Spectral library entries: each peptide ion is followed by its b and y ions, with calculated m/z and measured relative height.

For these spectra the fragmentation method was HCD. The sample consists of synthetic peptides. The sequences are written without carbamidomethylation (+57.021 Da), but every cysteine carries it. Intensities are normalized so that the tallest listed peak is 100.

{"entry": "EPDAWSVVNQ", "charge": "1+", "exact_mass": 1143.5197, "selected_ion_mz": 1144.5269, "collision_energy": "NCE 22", "masses": [261.119, 360.188, 413.167, 459.256, 546.288, 599.246, 686.278, 732.367, 785.346, 803.405, 884.415, 918.432, 998.458, 1015.484], "heights": [7, 7, 3, 7, 24, 28, 20, 16, 67, 5, 100, 2, 46, 3], "assignment": ["y2+", "y3+", "b4+", "y4+", "y5+", "b5+", "b6+", "y6+", "b7+", "y7+", "b8+", "y8+", "b9+", "y9+"]}

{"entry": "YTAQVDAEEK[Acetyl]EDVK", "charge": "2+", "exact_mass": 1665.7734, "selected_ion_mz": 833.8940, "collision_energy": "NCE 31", "masses": [147.113, 246.181, 265.118, 336.155, 361.208, 464.214, 490.251, 563.282, 660.356, 678.309, 789.399, 918.441, 989.479, 1104.505, 1203.574, 1331.633, 1402.670], "heights": [13, 16, 47, 7, 16, 26, 18, 7, 25, 2, 27, 29, 40, 100, 67, 9, 18], "assignment": ["y1+", "y2+", "b2+", "b3+", "y3+", "b4+", "y4+", "b5+", "y5+", "b6+", "y6+", "y7+", "y8+", "y9+", "y10+", "y11+", "y12+"]}

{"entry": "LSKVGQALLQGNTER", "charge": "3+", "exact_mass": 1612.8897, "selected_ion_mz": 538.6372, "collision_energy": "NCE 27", "masses": [175.119, 201.123, 304.162, 329.218, 342.706, 352.670, 399.248, 405.209, 409.212, 428.287, 455.790, 465.754, 485.308, 519.252, 519.819, 576.274, 613.367, 684.404, 704.332, 707.394, 750.910, 797.488, 817.416, 910.572, 930.500, 1001.537], "heights": [4, 5, 3, 6, 11, 11, 12, 5, 11, 3, 6, 2, 2, 12, 3, 92, 7, 45, 100, 8, 11, 50, 56, 13, 4, 2], "assignment": ["y1+", "b2+", "y2+", "b3+", "b7++", "y6++", "b8++", "y3+", "y7++", "b4+", "b9++", "y8++", "b5+", "y4+", "b10++", "y5+", "b6+", "b7+", "y6+", "y13++", "y14++", "b8+", "y7+", "b9+", "y8+", "y9+"]}

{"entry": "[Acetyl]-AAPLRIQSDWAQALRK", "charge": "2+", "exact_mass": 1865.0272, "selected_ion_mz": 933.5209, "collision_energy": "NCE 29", "masses": [147.113, 185.092, 282.145, 303.214, 487.335, 551.330, 590.809, 615.394, 626.328, 664.414, 686.431, 725.875, 792.473, 841.478, 860.468, 872.510, 879.505, 987.537, 994.532, 1074.569, 1180.611, 1202.628, 1251.648, 1315.712, 1379.707], "heights": [2, 2, 6, 3, 3, 7, 2, 2, 2, 2, 3, 5, 4, 5, 42, 91, 3, 4, 100, 7, 5, 9, 4, 7, 3], "assignment": ["y1+", "b2+", "b3+", "y2+", "y4+", "b5+", "b10++", "y5+", "b11++", "b6+", "y6+", "b13++", "b7+", "y14++", "b15++", "y7+", "b8+", "y8+", "b9+", "y9+", "b10+", "y10+", "b11+", "y11+", "b12+"]}

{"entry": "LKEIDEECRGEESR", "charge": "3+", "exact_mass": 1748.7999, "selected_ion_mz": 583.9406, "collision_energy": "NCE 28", "masses": [242.186, 262.151, 371.229, 447.198, 484.313, 511.720, 576.241, 577.258, 599.340, 633.754, 690.296, 744.835, 754.818, 818.865], "heights": [14, 7, 6, 6, 1, 2, 14, 2, 2, 14, 25, 3, 100, 6], "assignment": ["b2+", "y2+", "b3+", "y7++", "b4+", "y8++", "y9++", "y5+", "b5+", "y10++", "y11++", "b12++", "y12++", "y13++"]}

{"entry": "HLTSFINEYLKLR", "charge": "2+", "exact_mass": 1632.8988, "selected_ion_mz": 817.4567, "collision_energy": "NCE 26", "masses": [175.119, 251.150, 288.203, 352.198, 416.298, 529.382, 586.298, 692.385, 699.382, 748.927, 813.425, 821.488, 935.531, 942.468, 1048.615, 1195.683, 1282.715, 1383.763, 1496.847], "heights": [4, 100, 2, 14, 3, 2, 8, 13, 8, 22, 2, 3, 17, 2, 18, 9, 21, 79, 8], "assignment": ["y1+", "b2+", "y2+", "b3+", "y3+", "y4+", "b5+", "y11++", "b6+", "y12++", "b7+", "y6+", "y7+", "b8+", "y8+", "y9+", "y10+", "y11+", "y12+"]}

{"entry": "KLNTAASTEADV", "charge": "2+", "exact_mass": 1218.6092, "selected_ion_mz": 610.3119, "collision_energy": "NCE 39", "masses": [118.086, 233.113, 242.186, 300.179, 304.150, 356.229, 457.277, 528.314, 599.351, 686.383, 787.431, 916.473, 987.511, 1102.537], "heights": [61, 100, 6, 6, 6, 14, 13, 34, 43, 19, 24, 29, 5, 14], "assignment": ["y1+", "y2+", "b2+", "b6++", "y3+", "b3+", "b4+", "b5+", "b6+", "b7+", "b8+", "b9+", "b10+", "b11+"]}